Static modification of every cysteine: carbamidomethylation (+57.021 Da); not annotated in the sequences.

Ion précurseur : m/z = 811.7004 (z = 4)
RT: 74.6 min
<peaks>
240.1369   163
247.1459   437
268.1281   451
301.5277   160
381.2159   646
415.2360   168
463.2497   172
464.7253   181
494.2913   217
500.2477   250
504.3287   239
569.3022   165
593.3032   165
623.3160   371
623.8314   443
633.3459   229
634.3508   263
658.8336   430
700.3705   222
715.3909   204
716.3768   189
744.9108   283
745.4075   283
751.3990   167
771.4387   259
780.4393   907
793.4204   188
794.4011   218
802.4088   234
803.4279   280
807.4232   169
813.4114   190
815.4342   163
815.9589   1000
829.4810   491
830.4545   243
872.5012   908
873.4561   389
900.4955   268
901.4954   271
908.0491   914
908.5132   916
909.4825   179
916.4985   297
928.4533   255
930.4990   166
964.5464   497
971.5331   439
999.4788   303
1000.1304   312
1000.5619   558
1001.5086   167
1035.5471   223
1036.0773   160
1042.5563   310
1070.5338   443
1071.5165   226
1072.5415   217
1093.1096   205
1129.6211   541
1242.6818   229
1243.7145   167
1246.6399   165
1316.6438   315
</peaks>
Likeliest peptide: VFPDKEVMLDAALALAAE[Methyl]ISSK[Methyl]SPVAVQSTK
Match confidence: 35%
Observed mass: 3242.772 Da
Marked peaks: 463.2497 [y4]; 633.3459 [y6 +AV]; 829.4810 [y8 +PV]; 415.2360 [y8++]; 916.4985 [y9 +S]; 744.9108 [y14++]; 780.4393 [y15++ +A]; 815.9589 [y16++ +A]; 872.5012 [y17++ +L]; 964.5464 [y19++ +LA]; 1093.1096 [y22++ +DAA]; 247.1459 [b2 +VF]; 815.4342 [b7]; 623.3160 [b11++]; 1316.6438 [b12 +A]; 658.8336 [b12++]; 807.4232 [b15++ +LAL]; 715.3909 [y7-NH3]; 771.4387 [y15-H2O++]; 569.3022 [b5-H2O]; 928.4533 [b8-H2O]; 464.7253 [b8-H2O++]; 745.4075 [y14++ 13C]

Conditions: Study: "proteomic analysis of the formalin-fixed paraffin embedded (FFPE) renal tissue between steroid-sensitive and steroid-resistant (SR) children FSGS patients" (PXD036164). The sample was prepared from Homo sapiens. Conditions of this sample: material: kidney biopsy, formalin-fixed paraffin-embedded; clinical group: focal segmental glomerulosclerosis (children). The enzyme used for digestion was trypsin. Data were collected with HCD fragmentation on Q Exactive HF.